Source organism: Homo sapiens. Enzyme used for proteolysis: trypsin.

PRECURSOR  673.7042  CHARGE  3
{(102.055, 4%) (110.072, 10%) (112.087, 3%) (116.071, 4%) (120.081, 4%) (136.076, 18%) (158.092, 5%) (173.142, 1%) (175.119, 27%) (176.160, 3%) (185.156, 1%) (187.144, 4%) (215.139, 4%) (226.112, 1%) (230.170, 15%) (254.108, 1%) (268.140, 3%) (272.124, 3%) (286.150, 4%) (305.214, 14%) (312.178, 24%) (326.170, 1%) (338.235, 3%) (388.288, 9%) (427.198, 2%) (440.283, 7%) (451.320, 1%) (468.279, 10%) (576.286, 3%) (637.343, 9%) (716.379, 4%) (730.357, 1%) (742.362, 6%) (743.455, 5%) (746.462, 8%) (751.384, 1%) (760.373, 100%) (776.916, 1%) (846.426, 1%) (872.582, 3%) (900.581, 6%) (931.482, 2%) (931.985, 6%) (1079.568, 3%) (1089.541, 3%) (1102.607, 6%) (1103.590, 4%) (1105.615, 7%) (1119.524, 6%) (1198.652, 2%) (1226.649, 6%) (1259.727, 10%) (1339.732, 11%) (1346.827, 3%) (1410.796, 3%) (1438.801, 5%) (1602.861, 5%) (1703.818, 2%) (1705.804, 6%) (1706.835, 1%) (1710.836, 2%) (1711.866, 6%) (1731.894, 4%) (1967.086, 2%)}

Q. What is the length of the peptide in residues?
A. 11 residues in total.

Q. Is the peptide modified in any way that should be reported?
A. Yes. Reportable: a TMTpro tag on the N-terminus and a TMTpro tag on K2.

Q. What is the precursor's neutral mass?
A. The calculation (m/z − 1.00728) × 3 returns 2018.091 Da.

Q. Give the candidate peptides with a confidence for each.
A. (tmtpro)-YK(tmtpro)PFDPSSWQR (highly likely)

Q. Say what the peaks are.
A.
- 112.087: imm(R-NH3)
- 120.081: imm(F)
- 136.076: imm(Y)
- 158.092: y1-NH3
- 175.119: y1
- 272.124: int(PSS)
- 286.150: y2-NH3
- 305.214: cleaved tag
- 440.283: a1
- 468.279: b1
- 576.286: y4
- 742.362: y6-H2O
- 760.373: y6
- 872.582: a2
- 900.581: b2
- 1119.524: y9
- 1259.727: b5

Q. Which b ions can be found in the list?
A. b1, b2 and b5.